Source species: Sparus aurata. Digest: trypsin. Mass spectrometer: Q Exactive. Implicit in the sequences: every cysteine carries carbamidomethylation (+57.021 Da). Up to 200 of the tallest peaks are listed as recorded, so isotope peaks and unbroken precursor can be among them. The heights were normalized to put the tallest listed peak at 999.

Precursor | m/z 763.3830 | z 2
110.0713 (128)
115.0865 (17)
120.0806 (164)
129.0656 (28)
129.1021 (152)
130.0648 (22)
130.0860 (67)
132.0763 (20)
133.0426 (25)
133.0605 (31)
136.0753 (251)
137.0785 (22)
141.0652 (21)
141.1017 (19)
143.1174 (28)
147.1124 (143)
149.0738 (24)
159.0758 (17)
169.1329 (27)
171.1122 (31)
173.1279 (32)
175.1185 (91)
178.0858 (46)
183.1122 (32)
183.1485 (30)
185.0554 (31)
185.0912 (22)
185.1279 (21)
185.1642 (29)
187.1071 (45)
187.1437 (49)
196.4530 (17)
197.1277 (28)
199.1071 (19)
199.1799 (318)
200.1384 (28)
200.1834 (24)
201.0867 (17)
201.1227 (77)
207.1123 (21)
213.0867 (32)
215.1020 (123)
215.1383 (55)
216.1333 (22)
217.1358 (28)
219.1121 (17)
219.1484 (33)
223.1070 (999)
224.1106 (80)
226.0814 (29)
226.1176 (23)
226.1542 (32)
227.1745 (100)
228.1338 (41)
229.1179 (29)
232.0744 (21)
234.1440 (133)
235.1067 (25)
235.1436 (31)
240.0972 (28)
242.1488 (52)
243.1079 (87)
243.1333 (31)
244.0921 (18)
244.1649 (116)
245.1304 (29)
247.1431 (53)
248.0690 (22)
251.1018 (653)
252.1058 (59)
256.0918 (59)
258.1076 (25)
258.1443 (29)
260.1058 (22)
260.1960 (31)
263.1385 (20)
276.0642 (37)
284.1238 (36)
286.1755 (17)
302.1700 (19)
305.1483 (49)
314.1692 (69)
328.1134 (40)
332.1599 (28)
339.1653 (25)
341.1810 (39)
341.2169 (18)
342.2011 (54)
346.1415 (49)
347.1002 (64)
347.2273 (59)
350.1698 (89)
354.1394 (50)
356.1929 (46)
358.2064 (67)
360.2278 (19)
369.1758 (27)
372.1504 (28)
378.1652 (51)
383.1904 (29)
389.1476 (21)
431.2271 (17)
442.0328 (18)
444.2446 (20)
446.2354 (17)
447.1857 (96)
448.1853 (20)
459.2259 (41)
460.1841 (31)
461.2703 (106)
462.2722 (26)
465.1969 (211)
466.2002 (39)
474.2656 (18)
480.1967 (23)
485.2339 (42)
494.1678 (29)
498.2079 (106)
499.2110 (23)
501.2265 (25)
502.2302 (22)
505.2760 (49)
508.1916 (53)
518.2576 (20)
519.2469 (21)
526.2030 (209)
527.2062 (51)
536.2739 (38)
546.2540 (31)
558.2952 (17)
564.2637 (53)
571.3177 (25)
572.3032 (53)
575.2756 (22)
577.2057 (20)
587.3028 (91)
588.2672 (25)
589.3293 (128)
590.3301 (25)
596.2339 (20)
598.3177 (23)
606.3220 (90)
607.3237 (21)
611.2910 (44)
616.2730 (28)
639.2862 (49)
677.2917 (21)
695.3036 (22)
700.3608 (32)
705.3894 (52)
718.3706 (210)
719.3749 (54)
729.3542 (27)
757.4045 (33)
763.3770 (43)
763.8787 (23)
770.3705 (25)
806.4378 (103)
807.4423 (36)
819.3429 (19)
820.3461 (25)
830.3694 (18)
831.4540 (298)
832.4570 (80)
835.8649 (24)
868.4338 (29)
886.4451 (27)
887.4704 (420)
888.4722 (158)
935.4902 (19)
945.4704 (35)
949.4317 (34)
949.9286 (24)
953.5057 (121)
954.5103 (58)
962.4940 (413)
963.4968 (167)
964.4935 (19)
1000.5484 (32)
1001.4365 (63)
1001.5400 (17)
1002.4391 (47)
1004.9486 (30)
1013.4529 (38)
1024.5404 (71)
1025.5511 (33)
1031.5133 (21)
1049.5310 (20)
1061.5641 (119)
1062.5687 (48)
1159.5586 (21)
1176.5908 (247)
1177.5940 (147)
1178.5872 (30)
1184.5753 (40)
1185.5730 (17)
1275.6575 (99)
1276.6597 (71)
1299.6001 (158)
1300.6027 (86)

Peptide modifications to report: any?
None to report.

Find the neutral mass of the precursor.
1524.751 Da, i.e. (m/z − 1.00728) × 2.

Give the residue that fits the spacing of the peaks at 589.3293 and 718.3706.
The gap amounts to 129.0413; the matching residue is glutamate (E) at residue mass 129.0426.

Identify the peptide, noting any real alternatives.
#1 SYVDVMLEQNLSK [0.99]

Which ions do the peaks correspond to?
[(129.10, "y_1-H2O"), (130.09, "y_1-NH3"), (136.08, "Imm-Y"), (137.08, "Imm-Y iso1"), (147.11, "y_1"), (173.13, "internal LS-CO"), (183.11, "internal LS-H2O"), (187.11, "internal VD-CO"), (200.14, "internal NL-CO"), (201.12, "internal LS"), (215.10, "internal VD"), (215.14, "internal LE-CO"), (216.13, "y_2-H2O"), (217.14, "internal ML-CO"), (223.11, "a_2"), (224.11, "a_2 iso1"), (228.13, "internal NL"), (234.14, "y_2"), (235.14, "internal YV-CO"), (240.10, "internal EQ-H2O"), (243.11, "internal QN"), (243.13, "internal LE"), (245.13, "internal ML"), (251.10, "b_2"), (252.11, "b_2 iso1"), (258.11, "internal EQ"), (263.14, "internal YV"), (314.17, "internal VDV"), (332.16, "b_3-H2O"), (346.14, "internal DVM"), (347.23, "y_3"), (350.17, "b_3"), (354.14, "internal EQN-H2O"), (356.19, "internal QNL"), (372.15, "internal EQN"), (378.17, "internal YVD"), (444.24, "y_4-NH3"), (447.19, "b_4-H2O"), (448.19, "b_4-H2O iso1"), (459.23, "internal DVML"), (461.27, "y_4"), (462.27, "y_4 iso1"), (465.20, "b_4"), (466.20, "b_4 iso1"), (485.23, "internal LEQN"), (502.23, "internal MLEQ"), (536.27, "a_5"), (546.25, "b_5-H2O"), (564.26, "b_5"), (571.32, "y_5-H2O"), (572.30, "y_5-NH3"), (589.33, "y_5"), (590.33, "y_5 iso1"), (677.29, "b_6-H2O"), (695.30, "b_6"), (700.36, "y_6-H2O"), (718.37, "y_6"), (719.37, "y_6 iso1"), (763.38, "parent^2+"), (763.88, "parent^2+ iso1"), (831.45, "y_7"), (832.46, "y_7 iso1"), (945.47, "y_8-NH3"), (962.49, "y_8"), (963.50, "y_8 iso1"), (964.49, "y_8 iso2"), (1061.56, "y_9"), (1062.57, "y_9 iso1"), (1159.56, "y_10-NH3"), (1176.59, "y_10"), (1177.59, "y_10 iso1"), (1178.59, "y_10 iso2"), (1275.66, "y_11"), (1276.66, "y_11 iso1")]

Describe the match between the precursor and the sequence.
The error is +1.3 ppm relative to the theoretical m/z of 763.3820.

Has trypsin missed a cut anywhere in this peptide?
None.